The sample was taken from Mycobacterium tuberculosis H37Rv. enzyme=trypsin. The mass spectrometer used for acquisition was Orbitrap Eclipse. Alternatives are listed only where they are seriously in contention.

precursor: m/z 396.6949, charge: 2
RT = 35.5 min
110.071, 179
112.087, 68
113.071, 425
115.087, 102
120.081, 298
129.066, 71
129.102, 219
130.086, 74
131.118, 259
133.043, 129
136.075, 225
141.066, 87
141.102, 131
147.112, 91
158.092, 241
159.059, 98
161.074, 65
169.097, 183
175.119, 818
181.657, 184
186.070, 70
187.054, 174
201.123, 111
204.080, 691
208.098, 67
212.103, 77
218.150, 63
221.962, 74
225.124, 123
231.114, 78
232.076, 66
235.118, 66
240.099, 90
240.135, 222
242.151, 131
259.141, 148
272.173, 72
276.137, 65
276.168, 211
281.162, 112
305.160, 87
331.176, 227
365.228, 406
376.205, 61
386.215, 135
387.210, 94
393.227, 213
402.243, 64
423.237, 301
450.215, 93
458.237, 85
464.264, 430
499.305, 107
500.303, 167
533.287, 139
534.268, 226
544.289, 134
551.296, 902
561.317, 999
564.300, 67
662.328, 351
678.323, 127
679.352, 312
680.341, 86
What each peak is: 112.087: imm. R-NH3, 120.081: imm. F, 133.043: a1, 158.092: y1-NH3, 175.119: y1, 204.080: a2, 232.076: b2, 240.135: internal APA, 281.162: y5²⁺, 305.160: y2-NH3, 393.227: y3, 464.264: y4, 544.289: y5-NH3, 561.317: y5
Leading candidate: C[+57.0215]APAAFR
Confidence in the match: 0.85
PTMs: carbamidomethylation on C1
Theoretical neutral mass: 791.3748 Da
Error: +0.5 ppm
Matched intensity: 36%
Cleavages seen: 4 of 6
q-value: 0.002
Protein: Putative inactive phenolphthiocerol synthesis polyketide synthase type I Pks1 (pks1, P96285)
Residues: 1196-1202
Organism: Mycobacterium tuberculosis
Order taken from the database: C1-A2, A5-F6